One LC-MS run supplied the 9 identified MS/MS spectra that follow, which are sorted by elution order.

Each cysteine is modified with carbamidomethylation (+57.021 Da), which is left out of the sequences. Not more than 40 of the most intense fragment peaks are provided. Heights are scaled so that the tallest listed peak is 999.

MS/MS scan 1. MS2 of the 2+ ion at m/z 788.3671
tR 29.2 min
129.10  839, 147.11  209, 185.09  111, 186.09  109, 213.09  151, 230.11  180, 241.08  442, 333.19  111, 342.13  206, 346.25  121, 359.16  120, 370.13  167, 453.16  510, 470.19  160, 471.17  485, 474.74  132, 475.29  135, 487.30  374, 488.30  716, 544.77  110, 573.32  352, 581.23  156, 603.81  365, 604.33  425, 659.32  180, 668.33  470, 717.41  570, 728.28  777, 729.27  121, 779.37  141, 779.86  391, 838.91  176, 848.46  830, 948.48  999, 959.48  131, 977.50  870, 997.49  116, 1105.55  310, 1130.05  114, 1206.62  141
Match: (pyro)-QEETQEMLEEAKK
Match confidence: 0.99
Alternative assignments: nothing close
Elemental formula: C65H106N16O27S
Calculated monoisotopic mass: 1574.7134 Da
Error: +4.0 ppm
Observed mass: 1574.720 Da
Peak assignments:
mz,ion
147.11,y1
346.25,y3
475.29,y4
604.33,y5
717.41,y6
848.46,y7
977.50,y8
1105.55,y9
1206.62,y10
603.81,y10++
668.33,y11++
241.08,b2
370.13,b3
471.17,b4
728.28,b6
129.10,y1-H2O
959.48,y8-H2O
544.77,y9-NH3++
659.32,y11-H2O++
453.16,b4-H2O
581.23,b5-H2O
213.09,a2
342.13,a3
779.37,precursor-H2O++
779.86,precursor-NH3++
230.11,internal TQ
359.16,internal ETQ

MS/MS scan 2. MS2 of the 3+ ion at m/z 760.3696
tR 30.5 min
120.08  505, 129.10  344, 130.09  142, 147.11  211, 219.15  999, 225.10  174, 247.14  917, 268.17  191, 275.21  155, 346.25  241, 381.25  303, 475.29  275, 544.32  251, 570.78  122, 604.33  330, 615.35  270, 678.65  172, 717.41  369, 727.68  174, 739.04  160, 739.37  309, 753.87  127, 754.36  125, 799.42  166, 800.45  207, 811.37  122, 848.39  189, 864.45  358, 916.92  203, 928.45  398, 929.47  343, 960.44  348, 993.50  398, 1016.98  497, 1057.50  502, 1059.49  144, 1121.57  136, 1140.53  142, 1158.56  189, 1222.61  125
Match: VFISHSQEETQEM(ox)LEEAKK
Match confidence: 0.99
Alternative assignments: nothing close
Elemental formula: C97H155N25O36S
Calculated monoisotopic mass: 2278.0787 Da
Error: +3.6 ppm
Observed mass: 2278.087 Da
Peak assignments:
mz,ion
147.11,y1
275.21,y2
346.25,y3
475.29,y4
604.33,y5
717.41,y6
864.45,y7
993.50,y8
1121.57,y9
1222.61,y10
848.39,y14++
916.92,y15++
960.44,y16++
1016.98,y17++
247.14,b2
799.42,b7
928.45,b8
1057.50,b9
1158.56,b10
129.10,y1-H2O
130.09,y1-NH3
800.45,y7-CH4SO
1140.53,b10-H2O
570.78,b10-H2O++
219.15,a2
739.04,precursor-CH4SO+++
754.36,precursor-H2O+++
225.10,internal SH
120.08,Imm-F
739.37,precursor-CH4SO+++ M+1

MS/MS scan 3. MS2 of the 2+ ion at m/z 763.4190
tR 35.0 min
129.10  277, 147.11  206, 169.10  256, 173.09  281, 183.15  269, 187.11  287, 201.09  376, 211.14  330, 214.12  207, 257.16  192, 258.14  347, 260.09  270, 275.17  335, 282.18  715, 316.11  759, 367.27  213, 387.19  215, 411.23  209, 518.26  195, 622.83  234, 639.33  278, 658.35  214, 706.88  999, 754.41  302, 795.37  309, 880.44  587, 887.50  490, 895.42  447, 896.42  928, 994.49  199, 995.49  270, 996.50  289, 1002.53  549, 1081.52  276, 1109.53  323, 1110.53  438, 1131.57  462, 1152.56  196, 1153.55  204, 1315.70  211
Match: LPALEN(deam)NKEQIQK
Match confidence: 0.98
Alternative assignments: nothing close
Elemental formula: C66H112N18O23
Calculated monoisotopic mass: 1524.8148 Da
Error: +5.7 ppm
Observed mass: 1524.823 Da
Peak assignments:
mz,ion
147.11,y1
275.17,y2
887.50,y7
1002.53,y8
1131.57,y9
622.83,y10++
658.35,y11++
706.88,y12++
211.14,b2
282.18,b3
639.33,b6
129.10,y1-H2O
257.16,y2-H2O
258.14,y2-NH3
183.15,a2
754.41,precursor-H2O++
169.10,internal PA
411.23,internal PALE

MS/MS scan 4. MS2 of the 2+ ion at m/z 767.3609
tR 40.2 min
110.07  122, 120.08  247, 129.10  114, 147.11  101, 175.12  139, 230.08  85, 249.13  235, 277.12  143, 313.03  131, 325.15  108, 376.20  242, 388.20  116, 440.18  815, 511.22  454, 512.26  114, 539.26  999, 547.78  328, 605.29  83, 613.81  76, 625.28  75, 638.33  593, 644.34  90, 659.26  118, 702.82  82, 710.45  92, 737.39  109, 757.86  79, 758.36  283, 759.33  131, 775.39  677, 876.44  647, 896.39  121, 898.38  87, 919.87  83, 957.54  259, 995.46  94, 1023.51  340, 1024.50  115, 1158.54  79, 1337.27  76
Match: (pyro)-QVNDAFTHVYSGGR
Match confidence: 0.99
Alternative assignments: nothing close
Elemental formula: C67H96N20O22
Calculated monoisotopic mass: 1532.7008 Da
Error: +4.2 ppm
Observed mass: 1532.707 Da
Peak assignments:
mz,ion
175.12,y1
376.20,y4
539.26,y5
638.33,y6
775.39,y7
388.20,y7++
876.44,y8
1023.51,y9
512.26,y9++
547.78,y10++
605.29,y11++
325.15,b3
440.18,b4
511.22,b5
759.33,b7
896.39,b8
995.46,b9
1158.54,b10
758.36,precursor-H2O++
230.08,internal ND
249.13,internal FT
110.07,Imm-H
120.08,Imm-F

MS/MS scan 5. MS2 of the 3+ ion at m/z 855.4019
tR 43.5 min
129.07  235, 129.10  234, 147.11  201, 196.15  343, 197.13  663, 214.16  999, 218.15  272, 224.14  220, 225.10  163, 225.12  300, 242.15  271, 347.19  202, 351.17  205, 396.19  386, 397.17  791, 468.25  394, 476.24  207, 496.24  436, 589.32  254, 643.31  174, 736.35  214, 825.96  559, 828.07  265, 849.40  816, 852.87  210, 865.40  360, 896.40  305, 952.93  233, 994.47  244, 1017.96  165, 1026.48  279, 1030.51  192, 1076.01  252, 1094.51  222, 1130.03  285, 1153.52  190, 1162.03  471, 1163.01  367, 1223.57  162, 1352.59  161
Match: QIGDVFISHSQEETQEM(ox)LEEAK
Match confidence: 0.99
Alternative assignments: nothing close
Elemental formula: C108H170N28O42S
Calculated monoisotopic mass: 2563.1748 Da
Error: +3.5 ppm
Observed mass: 2563.184 Da
Peak assignments:
mz,ion
147.11,y1
218.15,y2
347.19,y3
476.24,y4
589.32,y5
736.35,y6
865.40,y7
1094.51,y9
1352.59,y11
852.87,y14++
896.40,y15++
952.93,y16++
1026.48,y17++
1076.01,y18++
1162.03,y20++
242.15,b2
129.10,y1-H2O
1030.51,y9-CH4SO
994.47,y17-CH4SO++
1017.96,y17-NH3++
1130.03,y20-CH4SO++
1153.52,y20-NH3++
224.14,b2-H2O
225.12,b2-NH3
396.19,b4-H2O
397.17,b4-NH3
496.24,b5-NH3
643.31,b6-NH3
214.16,a2
849.40,precursor-H2O+++
225.10,internal SH

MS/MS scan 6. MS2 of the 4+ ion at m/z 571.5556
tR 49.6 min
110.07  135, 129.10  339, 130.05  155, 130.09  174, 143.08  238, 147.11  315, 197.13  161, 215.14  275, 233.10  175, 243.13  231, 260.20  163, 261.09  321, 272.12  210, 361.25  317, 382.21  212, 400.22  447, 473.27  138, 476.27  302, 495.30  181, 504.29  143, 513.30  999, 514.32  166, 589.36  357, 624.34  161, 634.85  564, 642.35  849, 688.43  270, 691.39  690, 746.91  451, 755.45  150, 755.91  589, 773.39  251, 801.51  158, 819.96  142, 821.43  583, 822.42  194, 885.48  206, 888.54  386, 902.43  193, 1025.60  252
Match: KAAELEMELNEHSLVIDTLK
Match confidence: 0.99
Alternative assignments: nothing close
Elemental formula: C99H167N25O34S
Calculated monoisotopic mass: 2282.1828 Da
Error: +4.6 ppm
Observed mass: 2282.193 Da
Peak assignments:
mz,ion
147.11,y1
260.20,y2
361.25,y3
476.27,y4
589.36,y5
688.43,y6
801.51,y7
888.54,y8
1025.60,y9
634.85,y11++
691.39,y12++
755.91,y13++
821.43,y14++
400.22,b4
513.30,b5
642.35,b6
773.39,b7
902.43,b8
129.10,y1-H2O
130.09,y1-NH3
746.91,y13-H2O++
382.21,b4-H2O
495.30,b5-H2O
624.34,b6-H2O
143.08,internal AA
197.13,internal TL-H2O
215.14,internal TL
233.10,internal EM-CO
243.13,internal EL
261.09,internal EM
272.12,internal AAE
110.07,Imm-H

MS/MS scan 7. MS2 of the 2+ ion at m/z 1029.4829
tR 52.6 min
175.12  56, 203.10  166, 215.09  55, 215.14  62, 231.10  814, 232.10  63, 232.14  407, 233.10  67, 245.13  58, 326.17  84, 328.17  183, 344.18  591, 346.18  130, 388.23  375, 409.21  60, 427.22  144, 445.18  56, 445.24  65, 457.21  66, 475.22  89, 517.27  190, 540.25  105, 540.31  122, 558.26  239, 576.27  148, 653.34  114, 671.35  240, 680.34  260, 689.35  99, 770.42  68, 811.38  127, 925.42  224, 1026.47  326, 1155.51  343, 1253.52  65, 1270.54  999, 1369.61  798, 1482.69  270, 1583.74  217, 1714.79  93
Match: TEIMTLVDETNMYEGVGR
Match confidence: 0.99
Alternative assignments: nothing close
Elemental formula: C86H140N22O32S2
Calculated monoisotopic mass: 2056.9445 Da
Error: +3.3 ppm
Observed mass: 2056.951 Da
Peak assignments:
mz,ion
175.12,y1
232.14,y2
388.23,y4
517.27,y5
680.34,y6
811.38,y7
925.42,y8
1026.47,y9
1155.51,y10
1270.54,y11
1369.61,y12
1482.69,y13
1583.74,y14
1714.79,y15
231.10,b2
344.18,b3
475.22,b4
576.27,b5
689.35,b6
1253.52,y11-NH3
326.17,b3-H2O
457.21,b4-H2O
558.26,b5-H2O
671.35,b6-H2O
770.42,b7-H2O
203.10,a2
215.09,internal MT-H2O
215.14,internal TL
233.10,internal MT
245.13,internal IM
328.17,internal IMT-H2O
346.18,internal IMT

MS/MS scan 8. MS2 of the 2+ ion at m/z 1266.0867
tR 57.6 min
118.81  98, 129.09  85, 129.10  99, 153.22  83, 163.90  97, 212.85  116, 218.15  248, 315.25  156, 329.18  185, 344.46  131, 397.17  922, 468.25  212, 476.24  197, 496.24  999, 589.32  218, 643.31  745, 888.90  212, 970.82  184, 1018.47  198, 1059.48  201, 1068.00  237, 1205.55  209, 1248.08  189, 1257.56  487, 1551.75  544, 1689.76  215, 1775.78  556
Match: (pyro)-QIGDVFISHSQEETQEMLEEAK
Match confidence: 0.90
Alternative assignments: nothing close
Elemental formula: C108H167N27O41S
Calculated monoisotopic mass: 2530.1533 Da
Error: +2.2 ppm
Observed mass: 2530.159 Da
Peak assignments:
mz,ion
218.15,y2
476.24,y4
589.32,y5
1775.78,y15
1018.47,y17++
1068.00,y18++
397.17,b4
496.24,b5
643.31,b6
129.10,y1-H2O
329.18,y3-H2O
1059.48,y18-NH3++
468.25,a5
1257.56,precursor-NH3++

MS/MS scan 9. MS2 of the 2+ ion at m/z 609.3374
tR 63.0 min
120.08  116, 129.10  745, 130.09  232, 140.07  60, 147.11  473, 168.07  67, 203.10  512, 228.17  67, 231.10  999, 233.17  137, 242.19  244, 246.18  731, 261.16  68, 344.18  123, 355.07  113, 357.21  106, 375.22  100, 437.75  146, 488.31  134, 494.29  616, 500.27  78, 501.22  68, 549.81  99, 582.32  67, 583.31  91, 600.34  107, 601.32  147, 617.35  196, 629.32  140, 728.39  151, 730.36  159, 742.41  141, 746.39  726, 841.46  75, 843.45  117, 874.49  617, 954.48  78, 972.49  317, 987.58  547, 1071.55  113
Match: TELKEEIEVK
Match confidence: 0.99
Alternative assignments: nothing close
Elemental formula: C53H92N12O20
Calculated monoisotopic mass: 1216.6551 Da
Error: +4.2 ppm
Observed mass: 1216.660 Da
Peak assignments:
mz,ion
147.11,y1
246.18,y2
375.22,y3
488.31,y4
617.35,y5
746.39,y6
874.49,y7
437.75,y7++
987.58,y8
494.29,y8++
231.10,b2
344.18,b3
601.32,b5
730.36,b6
843.45,b7
972.49,b8
1071.55,b9
129.10,y1-H2O
130.09,y1-NH3
228.17,y2-H2O
357.21,y3-H2O
728.39,y6-H2O
549.81,y9-H2O++
583.31,b5-H2O
954.48,b8-H2O
203.10,a2
600.34,precursor-H2O++
242.19,internal LK
500.27,internal ELKE
501.22,internal EEIE

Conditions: Sample organism: Homo sapiens. Frag. method: HCD.